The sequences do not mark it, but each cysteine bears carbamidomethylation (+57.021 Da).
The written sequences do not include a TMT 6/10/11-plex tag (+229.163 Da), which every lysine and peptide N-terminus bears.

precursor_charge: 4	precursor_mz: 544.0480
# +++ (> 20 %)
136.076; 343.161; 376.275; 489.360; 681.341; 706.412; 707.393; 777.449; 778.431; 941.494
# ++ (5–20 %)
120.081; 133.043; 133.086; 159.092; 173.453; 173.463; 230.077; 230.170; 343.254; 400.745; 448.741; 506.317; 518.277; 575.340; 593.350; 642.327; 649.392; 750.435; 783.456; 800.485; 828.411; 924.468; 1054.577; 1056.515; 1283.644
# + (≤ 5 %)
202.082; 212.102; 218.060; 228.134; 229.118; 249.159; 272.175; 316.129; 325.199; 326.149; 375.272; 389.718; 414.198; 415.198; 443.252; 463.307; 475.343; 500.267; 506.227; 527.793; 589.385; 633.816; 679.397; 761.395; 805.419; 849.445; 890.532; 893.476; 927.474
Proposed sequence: LYSNAYLNDLAGCIK
Probability: 99%
Modifications: only the fixed ones
Elemental formula: C92[13C]8H159N21[15N]2O28S
Mass error: -1.2 ppm
Matched intensity: 69%
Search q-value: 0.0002
Taxon: Homo sapiens
Stretches of unproven order: N8-D9
Fragment assignments: 133.043 = immonium C(cam) | 136.076 = immonium Y | 202.082 = int(SN) | 218.060 = int(GC) | 228.134 = int(LN) | 229.118 = int(DL) | 230.077 = int(ND) | 230.170 = intact tag | 325.199 = y3++ | 343.161 = int(LND) | 343.254 = b1+ | 376.275 = y1+ | 414.198 = int(NDLA) | 489.360 = y2+ | 506.227 = int(YLND) | 506.317 = b2+ | 575.340 = b3-H2O+ | 593.350 = b3+ | 649.392 = y3+ | 679.397 = a4+ | 706.412 = y4+ | 707.393 = b4+ | 750.435 = a5+ | 777.449 = y5+ | 778.431 = b5+ | 890.532 = y6+ | 924.468 = b6-NH3+ | 941.494 = b6+ | 1054.577 = b7+ | 1283.644 = b9+

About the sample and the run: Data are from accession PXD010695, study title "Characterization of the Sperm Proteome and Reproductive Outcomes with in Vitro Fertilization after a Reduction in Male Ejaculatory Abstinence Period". Source species: Homo sapiens. Sample conditions: material: sperm from semen; clinical group: normal. Enzyme used for proteolysis: trypsin. Run on Orbitrap Fusion, fragmented with HCD.